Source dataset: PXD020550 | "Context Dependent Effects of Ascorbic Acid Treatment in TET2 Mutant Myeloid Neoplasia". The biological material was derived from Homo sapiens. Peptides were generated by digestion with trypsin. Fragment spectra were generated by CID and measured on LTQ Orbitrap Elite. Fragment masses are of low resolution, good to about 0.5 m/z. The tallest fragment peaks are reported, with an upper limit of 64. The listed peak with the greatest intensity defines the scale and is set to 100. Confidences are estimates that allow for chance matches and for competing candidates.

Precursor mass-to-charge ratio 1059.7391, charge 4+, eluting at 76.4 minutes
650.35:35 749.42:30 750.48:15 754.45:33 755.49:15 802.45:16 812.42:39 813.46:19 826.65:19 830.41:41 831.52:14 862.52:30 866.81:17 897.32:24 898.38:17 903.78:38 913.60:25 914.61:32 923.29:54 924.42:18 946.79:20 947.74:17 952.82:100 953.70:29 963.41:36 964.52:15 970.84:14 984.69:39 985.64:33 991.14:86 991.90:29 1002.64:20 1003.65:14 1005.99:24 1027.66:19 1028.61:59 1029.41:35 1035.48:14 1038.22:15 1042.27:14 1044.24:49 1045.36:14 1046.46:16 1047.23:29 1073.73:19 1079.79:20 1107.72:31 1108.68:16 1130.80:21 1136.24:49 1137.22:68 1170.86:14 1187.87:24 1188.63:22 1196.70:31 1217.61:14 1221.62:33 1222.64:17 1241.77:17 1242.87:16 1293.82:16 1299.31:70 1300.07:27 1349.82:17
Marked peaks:
650.35 y5
749.42 y6 +V
862.52 y7 +L
1107.72 y10 +GST
1221.62 y11 +N
1349.82 y12 +Q
1170.86 y20++
903.78 y23+++ +C[+57.0215]AH
952.82 y24+++ +F
991.14 y25+++ +D
1028.61 y26+++ +L
1136.24 y29+++ +TAC[+47.9847]
830.41 b8
1002.64 b10 +TA
984.69 b18++
754.45 b20+++ +HR
812.42 b8-H2O
802.45 a8
963.41 y8 or b25+++
750.48 y6 M+1
813.46 b8-H2O M+1
831.52 b8 M+1
1003.65 b10 M+1
1108.68 y10 M+1
1222.64 y11 M+1
Interpretation: EGRPFSGVTAC[+47.9847]LDFC[+57.0215]AHAHRDLHNM[+15.9949]QNGSTLVC[+57.0215]TLTR, 70%